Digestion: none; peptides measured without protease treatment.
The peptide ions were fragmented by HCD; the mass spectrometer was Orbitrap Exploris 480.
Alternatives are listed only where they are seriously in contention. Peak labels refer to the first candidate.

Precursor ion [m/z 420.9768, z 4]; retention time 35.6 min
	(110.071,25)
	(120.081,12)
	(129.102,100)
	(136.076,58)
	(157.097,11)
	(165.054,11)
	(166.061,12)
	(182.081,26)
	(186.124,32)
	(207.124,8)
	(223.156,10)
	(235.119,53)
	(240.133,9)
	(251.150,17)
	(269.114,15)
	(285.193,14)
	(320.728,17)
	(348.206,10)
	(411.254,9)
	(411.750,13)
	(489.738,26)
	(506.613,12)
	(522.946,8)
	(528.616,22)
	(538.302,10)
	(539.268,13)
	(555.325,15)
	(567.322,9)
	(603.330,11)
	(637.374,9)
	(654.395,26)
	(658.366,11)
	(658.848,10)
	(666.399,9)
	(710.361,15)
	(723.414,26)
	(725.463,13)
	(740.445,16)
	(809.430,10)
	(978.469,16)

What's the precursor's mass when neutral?
That works out to 1679.878 Da: (m/z − 1.00728) × 4.

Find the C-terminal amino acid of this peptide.
Residue: tyrosine (Y).

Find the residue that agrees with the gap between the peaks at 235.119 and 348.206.
The two peaks differ by 113.087; this matches leucine or isoleucine (L/I), residue mass 113.084.

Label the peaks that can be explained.
182.081 y1 +Y | 269.114 y2 +S | 978.469 y7 | 489.738 y7++ | 539.268 y8++ +V | 528.616 y12+++ | 235.119 b2 +PH | 348.206 b3 +L | 207.124 a2 | 223.156 int(HL-CO) | 251.150 int(HL) | 110.071 immonium H | 120.081 immonium F | 136.076 immonium Y

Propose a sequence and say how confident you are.
PHLQKVFDRYKSY (confidence 0.99)

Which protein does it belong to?
Annexin A2 (ANXA2, P07355, Homo sapiens), residues 223 to 235 (not unique: other genes encoding it, 1).

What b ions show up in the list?
b2 and b3.

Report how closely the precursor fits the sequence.
m/z calculated: 420.9769. Resulting error: -0.2 ppm.